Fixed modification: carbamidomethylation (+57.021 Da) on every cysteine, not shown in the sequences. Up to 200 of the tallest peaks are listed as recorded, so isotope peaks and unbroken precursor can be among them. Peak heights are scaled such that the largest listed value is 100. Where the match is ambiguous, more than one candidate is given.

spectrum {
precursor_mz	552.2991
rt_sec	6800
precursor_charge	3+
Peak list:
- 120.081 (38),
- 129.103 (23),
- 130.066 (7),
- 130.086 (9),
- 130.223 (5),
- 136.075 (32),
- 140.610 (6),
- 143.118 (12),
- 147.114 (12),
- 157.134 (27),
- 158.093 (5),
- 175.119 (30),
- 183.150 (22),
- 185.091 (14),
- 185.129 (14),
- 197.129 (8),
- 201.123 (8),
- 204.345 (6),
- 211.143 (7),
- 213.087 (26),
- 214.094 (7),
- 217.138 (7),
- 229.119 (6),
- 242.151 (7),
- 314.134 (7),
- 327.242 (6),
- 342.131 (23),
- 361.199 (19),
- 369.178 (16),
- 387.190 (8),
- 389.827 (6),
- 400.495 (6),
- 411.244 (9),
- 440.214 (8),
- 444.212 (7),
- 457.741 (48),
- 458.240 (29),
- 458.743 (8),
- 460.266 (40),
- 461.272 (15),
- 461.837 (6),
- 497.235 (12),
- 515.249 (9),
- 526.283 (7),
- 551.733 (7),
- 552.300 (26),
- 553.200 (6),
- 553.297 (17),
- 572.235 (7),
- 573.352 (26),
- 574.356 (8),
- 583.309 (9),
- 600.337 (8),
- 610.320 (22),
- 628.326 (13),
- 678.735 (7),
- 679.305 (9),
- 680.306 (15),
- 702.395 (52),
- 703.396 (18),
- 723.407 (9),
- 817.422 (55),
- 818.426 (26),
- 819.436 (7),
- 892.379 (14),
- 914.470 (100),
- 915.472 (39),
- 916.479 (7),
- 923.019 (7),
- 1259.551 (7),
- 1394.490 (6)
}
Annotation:
175.119: y1 +R
361.199: y2 +W
460.266: y3 +V
573.352: y4 +I
702.395: y5 +E
817.422: y6 +D
914.470: y7 +P
457.741: y7^2
185.129: b2 +AL
242.151: b3 +G
628.326: b7
158.093: y1-NH3
440.214: b5-H2O
610.320: b7-H2O
723.407: b8-H2O
157.134: a2
600.337: a7
552.300: prec^3
183.150: IP-CO internal
185.091: PD-CO internal
211.143: IP internal
213.087: PD internal
342.131: PDE internal
387.190: LGSE internal
458.240: y7^2 isotope
458.743: y7^2 2nd isotope
461.272: y3 isotope
574.356: y4 isotope
703.396: y5 isotope
818.426: y6 isotope
819.436: y6 2nd isotope
915.472: y7 isotope
916.479: y7 2nd isotope
Best hit: ALGSELGIPDEIVWR
Match confidence: 98%
Not ruled out: n/a
Mods: none; Molecular formula: C75H119N19O23; Calculated mass: 1653.8726 Da; Precursor error: +1.7 ppm; From protein: GMP synthase [glutamine-hydrolyzing] (guaA, A0ABN3Z535); Position in protein: 374-388; Observed mass: 1653.875 Da; Order not fixed by the main ion series: A1-L2, S4-G7

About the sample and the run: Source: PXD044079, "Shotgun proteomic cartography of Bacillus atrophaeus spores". Biological source: Bacillus atrophaeus ATCC 9372. Shotgun proteomics was used to catalogue the proteome of Bacillus atrophaeus spores, a biological indicator used to test decontamination procedures. Four spore protein samples were analysed. Conditions of this sample: strain: ATCC 9372; material: spores; extract: SDS-PAGE single band, trypsin digest. Protein cleavage by trypsin. Note that the instrument was Q Exactive HF.